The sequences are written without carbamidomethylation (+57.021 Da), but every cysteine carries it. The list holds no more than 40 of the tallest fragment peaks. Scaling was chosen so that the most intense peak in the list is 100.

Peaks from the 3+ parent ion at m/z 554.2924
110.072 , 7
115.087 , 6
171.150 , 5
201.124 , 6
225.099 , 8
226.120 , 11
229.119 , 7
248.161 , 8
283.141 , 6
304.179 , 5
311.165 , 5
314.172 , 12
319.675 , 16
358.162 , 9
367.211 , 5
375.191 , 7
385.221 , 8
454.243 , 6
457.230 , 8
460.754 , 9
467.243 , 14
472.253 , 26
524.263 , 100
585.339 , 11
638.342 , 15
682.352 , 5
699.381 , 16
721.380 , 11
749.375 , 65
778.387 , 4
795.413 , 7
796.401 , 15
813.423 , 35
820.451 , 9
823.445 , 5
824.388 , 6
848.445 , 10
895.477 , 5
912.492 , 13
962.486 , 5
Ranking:
  RFYGPQVNNISHTK [99%]
Modified residues: none
Mass error: +4.3 ppm
Intensity explained: 80%
Bonds covered: 11 of 13
Protein match: Actin nucleation-promoting factor WASL (WASL, O00401)
Organism: Homo sapiens
Measured neutral mass: 1659.855 Da
Fragment annotation:
110.072: imm. H
201.124: int(IS)
225.099: int(SH)
226.120: int(PQ)
248.161: y(2)
283.141: int(GPQ)
304.179: b(2)
311.165: b(5)^2
367.211: y(3)-H2O
375.191: b(6)^2
385.221: y(3)
454.243: y(4)-H2O
467.243: b(3)
472.253: y(4)
524.263: b(4)
585.339: y(5)
682.352: y(6)-NH3
699.381: y(6)
721.380: a(6)
749.375: b(6)
795.413: y(7)-H2O
796.401: y(7)-NH3
813.423: y(7)
820.451: a(7)
848.445: b(7)
912.492: y(8)
962.486: b(8)

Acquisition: Biological source: Homo sapiens. Fragmentation method: HCD.